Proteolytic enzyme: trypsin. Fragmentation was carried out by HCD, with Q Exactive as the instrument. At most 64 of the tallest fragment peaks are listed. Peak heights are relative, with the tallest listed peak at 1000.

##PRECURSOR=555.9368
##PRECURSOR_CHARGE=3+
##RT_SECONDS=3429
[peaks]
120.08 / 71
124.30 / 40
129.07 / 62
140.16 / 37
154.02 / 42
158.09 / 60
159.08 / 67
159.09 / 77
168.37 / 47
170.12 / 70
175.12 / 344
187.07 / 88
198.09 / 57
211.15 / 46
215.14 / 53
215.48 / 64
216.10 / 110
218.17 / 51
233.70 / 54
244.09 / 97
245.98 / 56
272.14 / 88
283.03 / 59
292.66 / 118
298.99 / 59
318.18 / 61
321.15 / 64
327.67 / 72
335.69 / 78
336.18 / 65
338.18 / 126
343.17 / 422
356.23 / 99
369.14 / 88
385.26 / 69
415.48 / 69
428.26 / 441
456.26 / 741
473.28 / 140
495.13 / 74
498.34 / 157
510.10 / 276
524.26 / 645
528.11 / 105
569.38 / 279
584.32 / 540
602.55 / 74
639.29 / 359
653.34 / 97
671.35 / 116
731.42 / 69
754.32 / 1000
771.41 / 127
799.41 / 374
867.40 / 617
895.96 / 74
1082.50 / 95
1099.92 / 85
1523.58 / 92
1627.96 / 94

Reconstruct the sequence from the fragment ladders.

In neutral form, the 3+ precursor at m/z 555.9368 has a mass of 1664.789 Da.

The y-ion series, read from the C-terminus, with a start of 19.018 (water plus a proton):
y1 175.12: +156.10 = R
y2 338.18: +163.06 = Y
y3 524.26: +186.08 = W
y4 639.29: +115.03 = D
y5 754.32: +115.03 = D
y6 867.40: +113.08 = L/I
y8 1082.50: +215.10 = a gap that could be N + T, or Q + S
The gap from the last y ion to the whole peptide (MH+) is 583.30, which corresponds to residues not identified by this step

b series from the N-terminal end, starting value H+ (1.007):
b2 272.14: +271.13 = a gap that could be D + R
b3 343.17: +71.03 = A
b4 456.26: +113.09 = L/I
b5 584.32: +128.06 = Q
b6 671.35: +87.03 = S
b7 799.41: +128.06 = Q

Result: (271.13 Da)ALQSQLDDWYR, incomplete where a mass is shown. L is written for L/I.

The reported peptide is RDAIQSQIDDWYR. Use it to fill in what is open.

RD weighs 271.128, for the gap of 271.13.
Its calculated mass is 1664.791 Da, and the precursor gives 1664.789.

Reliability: 0.99
Peak labels:
| m/z | ion |
|---|---|
| 175.12 | y(1) |
| 338.18 | y(2) |
| 524.26 | y(3) |
| 639.29 | y(4) |
| 754.32 | y(5) |
| 867.40 | y(6) |
| 1082.50 | y(8) |
| 272.14 | b(2) |
| 343.17 | b(3) |
| 456.26 | b(4) |
| 584.32 | b(5) |
| 292.66 | b(5)++ |
| 671.35 | b(6) |
| 336.18 | b(6)++ |
| 799.41 | b(7) |
| 158.09 | y(1)-NH3 |
| 321.15 | y(2)-NH3 |
| 369.14 | y(5)-NH3++ |
| 653.34 | b(6)-H2O |
| 428.26 | a(4) |
| 771.41 | a(7) |
| 159.08 | DA-CO internal |
| 187.07 | DA internal |
| 198.09 | QS-H2O internal |
| 216.10 | QS internal |
| 159.09 | Imm-W |